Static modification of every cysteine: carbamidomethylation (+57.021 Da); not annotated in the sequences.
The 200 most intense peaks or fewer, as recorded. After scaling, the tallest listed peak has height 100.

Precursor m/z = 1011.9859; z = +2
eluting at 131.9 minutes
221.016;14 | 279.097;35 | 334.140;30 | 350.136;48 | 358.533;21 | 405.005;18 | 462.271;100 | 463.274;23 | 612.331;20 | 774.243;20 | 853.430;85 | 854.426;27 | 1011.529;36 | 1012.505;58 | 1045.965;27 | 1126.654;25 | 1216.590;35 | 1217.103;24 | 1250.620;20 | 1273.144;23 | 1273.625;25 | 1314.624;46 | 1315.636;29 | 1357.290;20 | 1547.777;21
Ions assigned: 462.271 [y4], 853.430 [y7], 350.136 [b3], 1314.624 [y11], 279.097 [b2], 334.140 [int DAF], 1315.636 [y11 M+1], 854.426 [y7 M+1], 463.274 [y4 M+1], 1250.620 [y11-CH4SO]
Peptide: YDAFLVTNM[Oxidation]VPMYPAFK [0.90]
PTMs: oxidation on M9; Molecular formula: C96H139N19O25S2; Error: -2.9 ppm; Protein match: Autotaxin (ENPP2, Q13822); Location: 694-710; Species: Homo sapiens; Stretches of unproven order: Y1-D2, F4-V6, T7-V10, P11-Y13, P14-K17

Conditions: The sample under study is from Homo sapiens. Conditions of this sample: material: retinal pigment epithelium, organelle-enriched fraction; clinical group: early AMD (Minnesota Grading System stage 2). Proteolytic enzyme: trypsin. Instrument of acquisition: Orbitrap Fusion Lumos.